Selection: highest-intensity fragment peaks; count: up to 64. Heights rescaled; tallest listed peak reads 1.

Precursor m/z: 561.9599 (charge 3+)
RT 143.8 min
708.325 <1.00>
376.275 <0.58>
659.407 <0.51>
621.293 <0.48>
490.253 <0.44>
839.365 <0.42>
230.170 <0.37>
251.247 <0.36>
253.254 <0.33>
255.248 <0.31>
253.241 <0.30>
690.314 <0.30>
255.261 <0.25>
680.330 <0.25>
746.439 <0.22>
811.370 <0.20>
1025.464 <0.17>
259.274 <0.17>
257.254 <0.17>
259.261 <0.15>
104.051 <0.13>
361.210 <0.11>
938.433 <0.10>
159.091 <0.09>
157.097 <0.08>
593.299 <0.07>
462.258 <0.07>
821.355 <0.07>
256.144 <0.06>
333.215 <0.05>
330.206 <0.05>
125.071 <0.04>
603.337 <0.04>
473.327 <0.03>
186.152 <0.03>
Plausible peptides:
* [+229.1629]-MEMSMVSPWK[+229.1629] | 0.99
Precursor mass error: -1.3 ppm | Explained intensity: 71% | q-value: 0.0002 | Source protein: Vitellogenin domain-containing protein (MGAL_10B068583, A0A8B6DJL7) | Residues: 898-907 | Protein's organism: Mytilus galloprovincialis | Observed mass: 1682.858 Da | Order not fixed by the main ion series: P8-W9
Peak labels: 376.275 is y1 +K[+229.1629]; 659.407 is y3 +PW; 330.206 is y3^2+; 746.439 is y4 +S; 361.210 is b1 +[+229.1629]-M; 490.253 is b2 +E; 621.293 is b3 +M; 708.325 is b4 +S; 839.365 is b5 +M; 938.433 is b6 +V; 1025.464 is b7 +S; 690.314 is b4-18; 821.355 is b5-18; 333.215 is a1; 462.258 is a2; 593.299 is a3; 680.330 is a4; 811.370 is a5; 104.051 is imm(M); 159.091 is imm(W); 230.170 is cleaved tag

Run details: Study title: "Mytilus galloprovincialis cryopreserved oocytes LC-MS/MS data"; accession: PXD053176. Species of origin: Mytilus galloprovincialis. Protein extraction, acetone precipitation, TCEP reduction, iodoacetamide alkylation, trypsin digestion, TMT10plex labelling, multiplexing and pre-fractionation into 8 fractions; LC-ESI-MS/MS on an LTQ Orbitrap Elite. Proteolytic enzyme: trypsin. Measurements were performed with LTQ Orbitrap Elite as the instrument.